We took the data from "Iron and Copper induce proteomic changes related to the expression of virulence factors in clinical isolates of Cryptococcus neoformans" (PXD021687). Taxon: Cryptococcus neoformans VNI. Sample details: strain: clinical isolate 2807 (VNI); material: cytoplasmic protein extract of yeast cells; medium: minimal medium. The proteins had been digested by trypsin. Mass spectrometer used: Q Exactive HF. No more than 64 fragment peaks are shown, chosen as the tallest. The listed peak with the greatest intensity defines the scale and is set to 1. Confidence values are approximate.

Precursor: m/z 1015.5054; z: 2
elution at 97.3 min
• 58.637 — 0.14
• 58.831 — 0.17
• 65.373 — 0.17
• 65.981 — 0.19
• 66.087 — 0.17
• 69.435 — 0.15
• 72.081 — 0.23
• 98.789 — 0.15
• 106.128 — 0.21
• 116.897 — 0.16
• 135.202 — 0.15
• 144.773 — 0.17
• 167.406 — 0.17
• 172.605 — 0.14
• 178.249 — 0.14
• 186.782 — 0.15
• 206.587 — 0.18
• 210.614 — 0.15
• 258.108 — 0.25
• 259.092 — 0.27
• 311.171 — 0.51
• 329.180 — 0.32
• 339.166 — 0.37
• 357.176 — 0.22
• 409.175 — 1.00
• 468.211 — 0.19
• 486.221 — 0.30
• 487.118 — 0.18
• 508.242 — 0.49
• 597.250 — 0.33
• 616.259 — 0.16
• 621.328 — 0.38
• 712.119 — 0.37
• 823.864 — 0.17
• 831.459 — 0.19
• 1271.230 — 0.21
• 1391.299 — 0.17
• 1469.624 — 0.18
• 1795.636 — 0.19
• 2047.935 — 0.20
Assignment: EAGVEEVQLDEPILVM[Oxidation]DK, good, 90%
Modifications: oxidation on M16
Molecular formula: C87H144N20O33S
Monoisotopic mass: 2028.9925 Da
Mass error: +1.8 ppm
Explained intensity: 47%
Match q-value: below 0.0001
From protein: 5-methyltetrahydropteroyltriglutamate--homocysteine S-methyltransferase (CNAG_01890, J9VXF1)
Residues: 203-220
Taxon: Cryptococcus neoformans
Labelled peaks:
imm(V)	72.081
b3	258.108
internal-EE	259.092
a4	329.180
b4-H2O	339.166
b4	357.176
y3	409.175
b5-H2O	468.211
b5	486.221
y4	508.242
b6-H2O	597.250
y5	621.328
y7	831.459